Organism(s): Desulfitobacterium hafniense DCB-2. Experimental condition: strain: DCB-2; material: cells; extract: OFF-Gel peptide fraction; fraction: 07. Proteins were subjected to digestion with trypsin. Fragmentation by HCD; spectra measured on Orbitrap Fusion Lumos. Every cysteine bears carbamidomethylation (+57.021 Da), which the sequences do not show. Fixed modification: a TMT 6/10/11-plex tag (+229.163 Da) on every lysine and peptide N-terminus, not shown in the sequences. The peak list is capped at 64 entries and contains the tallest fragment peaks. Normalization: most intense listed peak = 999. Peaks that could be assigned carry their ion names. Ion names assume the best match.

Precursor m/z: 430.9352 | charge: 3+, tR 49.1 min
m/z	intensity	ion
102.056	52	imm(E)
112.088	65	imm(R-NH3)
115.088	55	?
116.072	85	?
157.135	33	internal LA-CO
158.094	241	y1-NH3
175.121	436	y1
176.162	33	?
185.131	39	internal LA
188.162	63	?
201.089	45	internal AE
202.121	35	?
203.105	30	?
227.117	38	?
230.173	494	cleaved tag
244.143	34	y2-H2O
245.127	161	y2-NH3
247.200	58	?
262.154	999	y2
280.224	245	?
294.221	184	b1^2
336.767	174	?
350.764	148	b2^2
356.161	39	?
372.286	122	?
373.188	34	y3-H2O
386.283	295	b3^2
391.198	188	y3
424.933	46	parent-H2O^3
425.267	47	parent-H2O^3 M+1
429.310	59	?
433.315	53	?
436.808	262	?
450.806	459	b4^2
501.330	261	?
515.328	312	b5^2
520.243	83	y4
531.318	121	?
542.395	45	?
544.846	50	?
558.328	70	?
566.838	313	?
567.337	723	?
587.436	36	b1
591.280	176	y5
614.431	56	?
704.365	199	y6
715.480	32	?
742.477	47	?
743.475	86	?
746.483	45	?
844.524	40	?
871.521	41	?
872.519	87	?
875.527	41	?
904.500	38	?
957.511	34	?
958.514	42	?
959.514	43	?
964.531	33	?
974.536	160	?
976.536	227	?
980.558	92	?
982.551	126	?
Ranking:
1) KLAEESR | 0.99
Chemical formula: C50[13C]8H101N13[15N]2O17
Calculated monoisotopic mass: 1289.7709 Da
Error: +10.0 ppm
Share of listed intensity explained: 53%
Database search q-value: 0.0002
Source protein: Methyl-accepting chemotaxis sensory transducer (Dhaf_3136, B8G098)
Taxon: Desulfitobacterium hafniense
Precursor neutral mass: 1289.784 Da
Residues whose order the peaks leave open: none